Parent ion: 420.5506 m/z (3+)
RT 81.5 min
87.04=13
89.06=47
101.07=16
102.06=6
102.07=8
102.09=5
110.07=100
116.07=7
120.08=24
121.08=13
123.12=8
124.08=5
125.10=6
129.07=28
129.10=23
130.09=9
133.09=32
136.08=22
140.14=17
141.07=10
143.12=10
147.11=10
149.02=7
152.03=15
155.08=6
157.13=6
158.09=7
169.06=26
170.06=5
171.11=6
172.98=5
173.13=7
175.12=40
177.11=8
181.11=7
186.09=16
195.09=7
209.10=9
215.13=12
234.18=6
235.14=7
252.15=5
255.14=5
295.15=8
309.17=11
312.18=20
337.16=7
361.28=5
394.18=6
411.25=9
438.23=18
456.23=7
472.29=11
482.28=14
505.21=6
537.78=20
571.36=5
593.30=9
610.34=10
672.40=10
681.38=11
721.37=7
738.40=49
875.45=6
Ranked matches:
1. GQGAAHGAQAVHR, high
Mods: none
Molecular formula: C51H82N22O16
Calculated mass: 1258.6279 Da
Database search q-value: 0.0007
Organism: Mycolicibacterium smegmatis
Precursor neutral mass: 1258.630 Da
Stretches of unproven order: G1-Q2, G3-A5
Matched peaks: 101.07 Q immonium, 110.07 H immonium, 129.07 internal GA, 143.12 internal AV-CO, 158.09 a2, 169.06 b2-NH3, 171.11 internal AV, 175.12 y1, 181.11 internal AH-CO, 186.09 b2, 195.09 internal HG, 209.10 internal AH, 295.15 y2-NH3, 312.18 y2, 337.16 internal GAAH, 394.18 internal HGAQ, 411.25 y3, 438.23 y8++, 482.28 y4, 505.21 b6-NH3, 537.78 y11++, 593.30 y12-NH3++, 610.34 y5, 681.38 y6, 721.37 y7-NH3, 738.40 y7, 875.45 y8

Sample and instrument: The sample was taken from Mycolicibacterium smegmatis MC2 155. Conditions of this sample: strain: MC2155; treatment: anti-FLAG co-immunoprecipitation. The protein sample was treated with trypsin for digestion. Acquired on Q Exactive.